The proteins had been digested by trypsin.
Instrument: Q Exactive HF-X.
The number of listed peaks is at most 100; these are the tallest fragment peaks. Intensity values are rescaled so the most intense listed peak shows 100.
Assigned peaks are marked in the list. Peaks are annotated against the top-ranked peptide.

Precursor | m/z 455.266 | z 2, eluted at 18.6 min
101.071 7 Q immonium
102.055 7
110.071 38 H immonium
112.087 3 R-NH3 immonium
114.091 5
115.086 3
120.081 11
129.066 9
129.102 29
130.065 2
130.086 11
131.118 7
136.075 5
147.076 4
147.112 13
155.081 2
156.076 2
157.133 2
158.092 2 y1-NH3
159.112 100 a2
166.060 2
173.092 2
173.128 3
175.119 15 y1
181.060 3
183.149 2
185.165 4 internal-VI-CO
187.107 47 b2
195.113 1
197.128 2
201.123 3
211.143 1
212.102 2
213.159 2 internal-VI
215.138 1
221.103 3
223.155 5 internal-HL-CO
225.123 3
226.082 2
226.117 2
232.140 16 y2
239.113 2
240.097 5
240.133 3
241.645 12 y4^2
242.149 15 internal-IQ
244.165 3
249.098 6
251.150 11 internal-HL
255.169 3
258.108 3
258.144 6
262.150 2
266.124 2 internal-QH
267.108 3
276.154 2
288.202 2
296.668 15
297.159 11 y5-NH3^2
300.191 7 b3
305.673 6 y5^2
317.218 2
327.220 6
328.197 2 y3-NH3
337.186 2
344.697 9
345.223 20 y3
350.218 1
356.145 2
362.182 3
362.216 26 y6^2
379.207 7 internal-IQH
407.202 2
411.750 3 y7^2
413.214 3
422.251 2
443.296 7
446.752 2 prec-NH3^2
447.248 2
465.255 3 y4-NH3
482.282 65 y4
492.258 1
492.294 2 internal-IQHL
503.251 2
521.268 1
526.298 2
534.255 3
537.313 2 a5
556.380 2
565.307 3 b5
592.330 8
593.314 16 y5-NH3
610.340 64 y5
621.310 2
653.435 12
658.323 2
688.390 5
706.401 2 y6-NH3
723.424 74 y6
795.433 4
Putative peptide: SVIQHLGR
Confidence: 99%
Theoretical neutral mass: 908.5192 Da
Precursor neutral mass: 908.517 Da